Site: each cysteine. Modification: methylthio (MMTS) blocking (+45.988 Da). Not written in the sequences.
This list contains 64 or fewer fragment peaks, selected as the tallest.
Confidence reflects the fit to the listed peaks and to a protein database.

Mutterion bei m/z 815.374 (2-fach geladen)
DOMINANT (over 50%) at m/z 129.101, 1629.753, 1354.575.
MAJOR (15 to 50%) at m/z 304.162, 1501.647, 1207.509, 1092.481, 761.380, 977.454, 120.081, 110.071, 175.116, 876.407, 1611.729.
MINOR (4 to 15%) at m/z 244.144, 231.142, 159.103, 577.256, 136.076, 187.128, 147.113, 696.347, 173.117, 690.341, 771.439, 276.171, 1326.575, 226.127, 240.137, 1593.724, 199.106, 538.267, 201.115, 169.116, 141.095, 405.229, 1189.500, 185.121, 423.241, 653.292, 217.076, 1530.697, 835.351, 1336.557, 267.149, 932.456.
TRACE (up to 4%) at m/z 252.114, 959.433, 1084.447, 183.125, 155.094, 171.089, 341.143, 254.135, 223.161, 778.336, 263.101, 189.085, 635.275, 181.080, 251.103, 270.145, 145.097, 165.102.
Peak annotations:
imm(F): 120.081
y1: 175.116
int(FD): 263.101
b2: 276.171
y2: 304.162
b3-H2O: 405.229
b3: 423.241
b4: 538.267
y5: 577.256
b5: 653.292
y6: 690.341
y7: 761.380
y8: 876.407
y9: 977.454
y10: 1092.481
y11-H2O: 1189.500
y11: 1207.509
b12: 1326.575
y12-H2O: 1336.557
y12: 1354.575
y13: 1501.647
Peptide candidates: {"KFFDDTDALSADER": 0.99}
Calculated monoisotopic mass: 1628.7318 Da | Share of listed intensity explained: 49% | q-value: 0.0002 | Stretches of unproven order: S10-D12

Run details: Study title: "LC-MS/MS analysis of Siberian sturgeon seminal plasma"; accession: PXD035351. Sampled organism(s): Acipenser baerii. Sample conditions: material: seminal plasma; treatment: LH-RH injection. The proteins were cleaved with trypsin. MS instrument: Orbitrap Exploris 480.